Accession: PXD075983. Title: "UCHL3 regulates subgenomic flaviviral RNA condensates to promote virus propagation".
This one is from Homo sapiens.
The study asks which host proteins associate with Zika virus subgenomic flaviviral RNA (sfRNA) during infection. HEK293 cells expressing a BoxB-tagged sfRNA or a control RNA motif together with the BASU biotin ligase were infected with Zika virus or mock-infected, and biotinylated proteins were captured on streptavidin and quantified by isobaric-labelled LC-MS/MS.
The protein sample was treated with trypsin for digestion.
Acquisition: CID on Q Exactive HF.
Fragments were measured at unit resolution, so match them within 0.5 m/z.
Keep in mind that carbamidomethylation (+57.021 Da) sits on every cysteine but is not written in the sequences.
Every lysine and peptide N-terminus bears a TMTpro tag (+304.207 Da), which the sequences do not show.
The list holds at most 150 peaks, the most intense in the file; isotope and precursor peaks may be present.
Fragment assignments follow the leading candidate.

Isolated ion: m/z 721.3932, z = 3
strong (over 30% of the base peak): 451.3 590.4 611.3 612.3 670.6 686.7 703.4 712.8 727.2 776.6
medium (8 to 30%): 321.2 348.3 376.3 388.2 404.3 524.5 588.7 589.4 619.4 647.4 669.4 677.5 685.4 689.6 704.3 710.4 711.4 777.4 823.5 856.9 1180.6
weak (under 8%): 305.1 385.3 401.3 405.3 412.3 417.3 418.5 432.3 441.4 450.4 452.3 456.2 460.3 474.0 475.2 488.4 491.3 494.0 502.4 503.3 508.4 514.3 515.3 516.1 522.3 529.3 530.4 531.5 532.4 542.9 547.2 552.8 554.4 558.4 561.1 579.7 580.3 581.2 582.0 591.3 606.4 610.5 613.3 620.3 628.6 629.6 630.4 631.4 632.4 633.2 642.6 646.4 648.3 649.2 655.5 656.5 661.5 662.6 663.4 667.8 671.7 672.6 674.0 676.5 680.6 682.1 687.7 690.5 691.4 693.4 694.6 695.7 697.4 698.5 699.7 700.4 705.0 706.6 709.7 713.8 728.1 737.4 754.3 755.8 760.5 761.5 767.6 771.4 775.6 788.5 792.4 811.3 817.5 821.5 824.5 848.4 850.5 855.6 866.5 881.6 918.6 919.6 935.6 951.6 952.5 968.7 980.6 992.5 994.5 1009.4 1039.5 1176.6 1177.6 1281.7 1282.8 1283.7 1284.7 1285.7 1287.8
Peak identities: [(451.3, "y1"), (611.3, "y2"), (710.4, "y3"), (823.5, "y4"), (632.4, "b3"), (760.5, "b4"), (817.5, "b5"), (918.6, "b6"), (524.5, "b7 2+"), (1176.6, "b8"), (588.7, "b8 2+"), (670.6, "b9 2+"), (727.2, "b10 2+"), (776.6, "b11 2+"), (452.3, "y1 isotope"), (612.3, "y2 isotope"), (711.4, "y3 isotope"), (761.5, "b4 isotope"), (919.6, "b6 isotope"), (1177.6, "b8 isotope")]
Candidate peptides:
1. DVLQGTEEYLVCK [90%]
Modified residues: only the fixed ones
Precursor error: -0.4 ppm
Share of listed intensity explained: 37%
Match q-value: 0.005
Residues the ladder does not order: D1-L3